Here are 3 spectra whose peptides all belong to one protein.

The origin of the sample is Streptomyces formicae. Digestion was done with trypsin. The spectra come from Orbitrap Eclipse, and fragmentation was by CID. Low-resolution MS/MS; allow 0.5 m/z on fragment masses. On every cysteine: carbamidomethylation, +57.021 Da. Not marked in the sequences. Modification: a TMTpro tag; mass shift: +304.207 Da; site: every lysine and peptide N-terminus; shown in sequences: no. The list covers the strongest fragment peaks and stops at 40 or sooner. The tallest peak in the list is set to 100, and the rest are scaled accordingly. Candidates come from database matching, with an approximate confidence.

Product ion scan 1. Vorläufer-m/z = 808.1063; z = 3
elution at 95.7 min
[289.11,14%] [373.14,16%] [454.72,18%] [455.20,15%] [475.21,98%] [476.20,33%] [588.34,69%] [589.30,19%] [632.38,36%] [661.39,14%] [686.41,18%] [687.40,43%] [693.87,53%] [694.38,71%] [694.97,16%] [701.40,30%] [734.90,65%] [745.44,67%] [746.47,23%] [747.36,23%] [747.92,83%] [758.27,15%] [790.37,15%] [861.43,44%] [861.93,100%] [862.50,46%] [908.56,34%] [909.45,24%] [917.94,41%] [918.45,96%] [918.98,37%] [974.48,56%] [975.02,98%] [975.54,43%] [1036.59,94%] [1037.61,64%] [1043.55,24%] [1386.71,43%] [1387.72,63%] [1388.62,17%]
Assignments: 861.93 -> b13²⁺, 475.21 -> y4, 975.02 -> b15²⁺, 918.45 -> b14²⁺, 1036.59 -> b7, 747.92 -> b11²⁺, 588.34 -> y5, 745.44 -> b5, 1037.61 -> b7 M+1, 693.87 -> y12²⁺, 1386.71 -> y12, 632.38 -> b4, 908.56 -> b6, 476.20 -> y4 M+1, 701.40 -> y6, 909.45 -> b6 M+1, 1043.55 -> y9, 746.47 -> b5 M+1, 589.30 -> y5 M+1, 454.72 -> b6²⁺, 758.27 -> y13²⁺, 289.11 -> y2
Proposed sequence: GQAALYQPFVDNLIIGENR
Confidence: 0.99
Other candidates: n/a

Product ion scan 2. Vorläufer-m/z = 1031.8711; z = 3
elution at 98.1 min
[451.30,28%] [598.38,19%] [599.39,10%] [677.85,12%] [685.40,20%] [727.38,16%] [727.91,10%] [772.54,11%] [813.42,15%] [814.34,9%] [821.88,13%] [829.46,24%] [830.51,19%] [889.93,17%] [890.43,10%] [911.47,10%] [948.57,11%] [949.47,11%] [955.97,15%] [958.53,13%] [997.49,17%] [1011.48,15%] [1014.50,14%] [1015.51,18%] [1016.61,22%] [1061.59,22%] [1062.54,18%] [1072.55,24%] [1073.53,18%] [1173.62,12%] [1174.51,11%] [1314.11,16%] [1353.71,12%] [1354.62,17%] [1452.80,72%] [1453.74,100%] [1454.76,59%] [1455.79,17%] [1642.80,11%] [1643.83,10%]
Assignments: 1452.80 -> b10, 451.30 -> y1, 1072.55 -> y8, 829.46 -> y5, 1061.59 -> b7, 685.40 -> y3, 598.38 -> y2, 1015.51 -> y7, 1062.54 -> b7 M+1, 889.93 -> b13²⁺, 997.49 -> y7-H2O, 1011.48 -> b15²⁺, 821.88 -> y13²⁺, 958.53 -> y6, 1173.62 -> y19²⁺, 1353.71 -> b9, 948.57 -> b6, 772.54 -> y4, 599.39 -> y2 M+1
Proposed sequence: ELSNAEIYEVPEVMLGGEGSSFK
Confidence: 0.99
Other candidates: n/a

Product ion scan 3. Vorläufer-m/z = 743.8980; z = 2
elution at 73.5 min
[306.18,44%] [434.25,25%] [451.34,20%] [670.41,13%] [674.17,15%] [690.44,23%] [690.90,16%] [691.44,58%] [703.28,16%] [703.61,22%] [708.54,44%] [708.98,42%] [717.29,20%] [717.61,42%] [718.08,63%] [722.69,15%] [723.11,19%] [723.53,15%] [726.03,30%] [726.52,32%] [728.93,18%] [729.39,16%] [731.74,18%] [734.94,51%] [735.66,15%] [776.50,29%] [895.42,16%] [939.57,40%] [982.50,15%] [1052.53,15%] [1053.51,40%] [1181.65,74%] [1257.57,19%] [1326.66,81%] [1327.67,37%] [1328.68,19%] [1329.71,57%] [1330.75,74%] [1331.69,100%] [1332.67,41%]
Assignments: 1181.65 -> b8, 734.94 -> precursor-H2O²⁺, 306.18 -> y2, 1053.51 -> y9, 939.57 -> b6, 776.50 -> b5, 434.25 -> b1, 895.42 -> y7, 735.66 -> precursor-NH3²⁺, 982.50 -> y8, 1052.53 -> b7
Proposed sequence: EASALYLEMR
Confidence: 0.99
Other candidates: n/a

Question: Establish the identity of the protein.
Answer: Uncharacterized protein (KY5_4213, A0A291QBZ8).

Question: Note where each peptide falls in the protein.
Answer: ELSNAEIYEVPEVMLGGEGSSFK (514-536), EASALYLEMR (618-627), GQAALYQPFVDNLIIGENR (639-657).

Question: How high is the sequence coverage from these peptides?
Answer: The sequence coverage is 52 of 720 residues, equal to 7%.